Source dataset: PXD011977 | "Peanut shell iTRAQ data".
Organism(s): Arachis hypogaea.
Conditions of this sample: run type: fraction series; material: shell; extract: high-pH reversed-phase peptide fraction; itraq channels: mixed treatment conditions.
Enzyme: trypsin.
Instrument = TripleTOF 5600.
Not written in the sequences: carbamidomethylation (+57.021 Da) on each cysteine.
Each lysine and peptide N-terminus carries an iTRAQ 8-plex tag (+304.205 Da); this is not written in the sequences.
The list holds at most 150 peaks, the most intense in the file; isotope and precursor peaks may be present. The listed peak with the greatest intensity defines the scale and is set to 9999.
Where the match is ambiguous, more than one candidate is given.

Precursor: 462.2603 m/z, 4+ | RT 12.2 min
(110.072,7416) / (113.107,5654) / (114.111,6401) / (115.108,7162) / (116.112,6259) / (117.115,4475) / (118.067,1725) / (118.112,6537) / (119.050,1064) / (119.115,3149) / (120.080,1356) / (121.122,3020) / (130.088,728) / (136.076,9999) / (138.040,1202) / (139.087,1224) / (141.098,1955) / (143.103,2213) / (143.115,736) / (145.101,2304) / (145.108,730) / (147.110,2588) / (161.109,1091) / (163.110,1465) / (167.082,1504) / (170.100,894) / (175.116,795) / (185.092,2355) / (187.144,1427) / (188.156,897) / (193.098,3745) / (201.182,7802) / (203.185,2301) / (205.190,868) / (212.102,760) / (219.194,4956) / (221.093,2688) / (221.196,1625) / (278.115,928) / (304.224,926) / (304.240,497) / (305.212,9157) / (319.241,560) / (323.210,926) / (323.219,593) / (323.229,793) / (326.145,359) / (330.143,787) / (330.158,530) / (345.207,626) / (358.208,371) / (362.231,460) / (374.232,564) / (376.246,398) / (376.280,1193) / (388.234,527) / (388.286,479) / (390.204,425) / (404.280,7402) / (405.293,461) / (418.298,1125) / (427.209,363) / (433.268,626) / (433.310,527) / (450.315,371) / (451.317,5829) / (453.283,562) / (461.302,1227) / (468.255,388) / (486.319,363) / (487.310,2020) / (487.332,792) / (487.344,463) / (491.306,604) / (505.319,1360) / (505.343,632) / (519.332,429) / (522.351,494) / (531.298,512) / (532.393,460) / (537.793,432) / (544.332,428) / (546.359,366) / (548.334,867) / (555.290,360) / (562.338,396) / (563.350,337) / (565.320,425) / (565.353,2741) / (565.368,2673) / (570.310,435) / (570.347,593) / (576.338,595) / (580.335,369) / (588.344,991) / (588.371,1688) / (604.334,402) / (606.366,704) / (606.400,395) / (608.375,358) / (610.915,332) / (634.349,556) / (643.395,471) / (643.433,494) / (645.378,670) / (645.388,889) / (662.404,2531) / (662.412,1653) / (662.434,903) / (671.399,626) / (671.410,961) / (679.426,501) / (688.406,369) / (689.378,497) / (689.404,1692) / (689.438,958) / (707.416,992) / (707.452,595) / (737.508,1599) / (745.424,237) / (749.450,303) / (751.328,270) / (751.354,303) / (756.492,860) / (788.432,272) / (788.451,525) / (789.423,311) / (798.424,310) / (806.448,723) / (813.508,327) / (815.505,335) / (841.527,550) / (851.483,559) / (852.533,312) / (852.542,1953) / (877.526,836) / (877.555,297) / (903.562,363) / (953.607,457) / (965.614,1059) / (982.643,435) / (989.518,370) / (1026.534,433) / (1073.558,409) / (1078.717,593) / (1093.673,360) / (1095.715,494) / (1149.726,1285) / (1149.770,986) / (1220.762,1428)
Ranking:
#1 VTTTIGYGSPNK (confidence 0.99)
Mods: only the fixed ones | Theoretical neutral mass: 1845.0457 Da | Mass error: -18.2 ppm | Intensity explained: 45% | Bond coverage: 10 of 11 | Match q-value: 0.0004 | Observed mass: 1845.012 Da | Stretches of unproven order: Y7-G8
Annotated peaks:
136.076: Imm-Y
305.212: intact tag
404.280: b1
115.108: reporter ion
118.112: reporter ion
114.111: reporter ion
116.112: reporter ion
451.317: y1
113.107: reporter ion
117.115: reporter ion
119.115: reporter ion
121.122: reporter ion
565.368: y2
487.310: b2-H2O
689.404: b4-H2O
588.371: b3-H2O
662.412: y3
505.319: b2
376.280: a1
707.416: b4
278.115: internal GYG
645.388: y3-NH3
548.334: y2-NH3
877.526: b6
606.366: b3
433.310: y1-H2O
788.451: y5-H2O
679.426: a4
570.310: y8^2
1026.534: y7
789.423: y5-NH3
749.450: y4